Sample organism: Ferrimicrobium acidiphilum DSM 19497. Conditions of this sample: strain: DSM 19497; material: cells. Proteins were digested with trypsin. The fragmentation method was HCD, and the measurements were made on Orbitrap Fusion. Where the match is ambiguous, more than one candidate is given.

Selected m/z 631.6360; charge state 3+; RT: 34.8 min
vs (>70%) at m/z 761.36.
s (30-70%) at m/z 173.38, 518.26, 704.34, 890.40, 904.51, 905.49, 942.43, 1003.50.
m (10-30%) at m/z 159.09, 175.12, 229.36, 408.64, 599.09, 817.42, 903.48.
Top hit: PVIHSPEGWEGWIDDR
Match confidence: highly likely
Close rivals: none
Mods: none; Molecular formula: C86H121N23O26; Error: +0.5 ppm; Intensity explained: 57%; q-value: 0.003; Source protein: TIGR04255 family protein (FEAC_19990, A0A0D8FTL0); Position in protein: 146-161
Fragment assignments: 159.09 = imm(W), 175.12 = y1, 518.26 = y4, 704.34 = y5, 761.36 = y6, 817.42 = b8, 890.40 = y7, 1003.50 = b9